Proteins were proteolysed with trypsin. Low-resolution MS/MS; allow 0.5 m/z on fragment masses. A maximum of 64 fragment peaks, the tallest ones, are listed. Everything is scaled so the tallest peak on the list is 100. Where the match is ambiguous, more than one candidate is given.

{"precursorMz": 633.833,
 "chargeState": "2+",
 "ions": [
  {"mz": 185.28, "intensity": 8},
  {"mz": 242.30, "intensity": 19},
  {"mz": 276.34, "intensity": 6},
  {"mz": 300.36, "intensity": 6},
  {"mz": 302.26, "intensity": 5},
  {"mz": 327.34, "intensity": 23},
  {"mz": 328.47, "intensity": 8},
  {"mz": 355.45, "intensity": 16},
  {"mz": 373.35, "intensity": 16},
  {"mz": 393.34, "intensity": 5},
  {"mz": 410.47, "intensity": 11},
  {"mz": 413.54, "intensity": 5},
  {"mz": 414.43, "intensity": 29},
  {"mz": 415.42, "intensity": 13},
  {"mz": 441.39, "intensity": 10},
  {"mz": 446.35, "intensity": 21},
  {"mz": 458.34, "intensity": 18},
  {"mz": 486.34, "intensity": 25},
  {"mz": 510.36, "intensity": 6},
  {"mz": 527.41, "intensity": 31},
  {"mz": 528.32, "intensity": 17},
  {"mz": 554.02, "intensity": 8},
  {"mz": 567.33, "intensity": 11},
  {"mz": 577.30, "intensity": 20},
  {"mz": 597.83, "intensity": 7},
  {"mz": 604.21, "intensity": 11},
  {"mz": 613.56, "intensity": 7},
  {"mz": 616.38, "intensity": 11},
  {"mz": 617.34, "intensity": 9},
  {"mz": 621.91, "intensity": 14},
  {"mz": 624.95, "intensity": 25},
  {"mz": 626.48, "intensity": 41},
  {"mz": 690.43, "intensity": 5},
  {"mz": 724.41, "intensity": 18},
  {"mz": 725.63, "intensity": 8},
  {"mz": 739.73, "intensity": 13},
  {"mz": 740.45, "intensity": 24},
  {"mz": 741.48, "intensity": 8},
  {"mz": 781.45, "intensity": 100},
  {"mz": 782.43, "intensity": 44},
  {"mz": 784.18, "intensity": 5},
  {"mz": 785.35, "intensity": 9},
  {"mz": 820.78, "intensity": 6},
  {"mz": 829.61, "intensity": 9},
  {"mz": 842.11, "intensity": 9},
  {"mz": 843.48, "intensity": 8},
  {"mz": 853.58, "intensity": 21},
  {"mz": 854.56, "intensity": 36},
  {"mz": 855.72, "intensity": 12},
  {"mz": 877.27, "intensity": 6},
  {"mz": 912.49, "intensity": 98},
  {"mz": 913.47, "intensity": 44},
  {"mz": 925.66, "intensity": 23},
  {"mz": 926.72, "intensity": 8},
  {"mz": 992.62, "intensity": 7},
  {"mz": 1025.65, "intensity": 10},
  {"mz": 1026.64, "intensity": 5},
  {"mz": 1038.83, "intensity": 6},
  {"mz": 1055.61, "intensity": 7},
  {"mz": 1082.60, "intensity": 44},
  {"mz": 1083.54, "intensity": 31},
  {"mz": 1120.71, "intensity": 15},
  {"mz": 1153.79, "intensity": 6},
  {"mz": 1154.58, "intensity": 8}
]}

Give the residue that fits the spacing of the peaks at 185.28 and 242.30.
The residue mass of glycine (G) is 57.02, which matches the gap of 57.02.

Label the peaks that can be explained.
276.34 = y2 +EK, 446.35 = y4 +GL, 577.30 = y5 +M, 724.41 = y6 +F, 781.45 = y7 +G, 912.49 = y8 +M, 1025.65 = y9 +L, 1082.60 = y10 +G, 185.28 = b2 +IA, 242.30 = b3 +G, 486.34 = b5 +LM, 690.43 = b7 +GF, 1120.71 = b11, 327.34 = a4, 458.34 = a5, 624.95 = precursor-H2O++, 782.43 = y7 13C, 913.47 = y8 13C, 1026.64 = y9 13C, 1083.54 = y10 13C

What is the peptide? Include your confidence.
IAGLMGFMGLEK
Match probability: 99%
Other candidates: none close

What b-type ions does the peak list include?
b2, b3, b5, b7 and b11.